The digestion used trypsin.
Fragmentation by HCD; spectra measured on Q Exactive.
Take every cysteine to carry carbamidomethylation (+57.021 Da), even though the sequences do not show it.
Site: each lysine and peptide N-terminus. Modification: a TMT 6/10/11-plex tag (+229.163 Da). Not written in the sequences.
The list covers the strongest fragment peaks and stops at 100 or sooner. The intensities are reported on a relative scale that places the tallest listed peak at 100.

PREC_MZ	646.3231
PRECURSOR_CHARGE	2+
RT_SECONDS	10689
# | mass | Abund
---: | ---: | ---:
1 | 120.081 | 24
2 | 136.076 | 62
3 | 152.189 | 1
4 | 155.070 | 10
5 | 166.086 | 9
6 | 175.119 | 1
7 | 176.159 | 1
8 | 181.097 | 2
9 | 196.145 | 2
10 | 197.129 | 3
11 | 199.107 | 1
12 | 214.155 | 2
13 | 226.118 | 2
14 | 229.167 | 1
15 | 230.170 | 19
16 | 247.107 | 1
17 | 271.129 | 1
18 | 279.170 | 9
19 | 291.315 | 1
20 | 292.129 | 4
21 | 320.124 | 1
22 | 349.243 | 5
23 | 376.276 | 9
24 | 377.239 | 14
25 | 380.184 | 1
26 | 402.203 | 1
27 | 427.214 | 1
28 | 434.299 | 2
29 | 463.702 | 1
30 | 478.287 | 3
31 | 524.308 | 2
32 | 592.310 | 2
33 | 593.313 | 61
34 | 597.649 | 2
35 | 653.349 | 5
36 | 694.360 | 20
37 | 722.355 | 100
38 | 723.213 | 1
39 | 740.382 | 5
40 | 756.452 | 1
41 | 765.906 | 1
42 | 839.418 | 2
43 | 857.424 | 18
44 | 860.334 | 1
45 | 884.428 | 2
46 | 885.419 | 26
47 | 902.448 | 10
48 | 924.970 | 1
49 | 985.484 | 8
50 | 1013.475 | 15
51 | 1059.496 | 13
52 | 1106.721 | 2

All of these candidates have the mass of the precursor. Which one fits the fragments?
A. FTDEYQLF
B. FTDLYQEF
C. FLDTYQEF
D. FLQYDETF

A: FTDEYQLF. b and y ions matched: 8 for A, 4 for B, 2 for C and 2 for D.

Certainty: 0.99
Peak identities: 166.09 is y(1), 279.17 is y(2), 377.24 is b(1), 478.29 is b(2), 593.31 is b(3), 722.36 is b(4), 885.42 is b(5), 1013.48 is b(6), 349.24 is a(1), 694.36 is a(4), 857.42 is a(5), 985.48 is a(6), 292.13 is internal YQ, 120.08 is F immonium, 136.08 is Y immonium, 230.17 is cleaved tag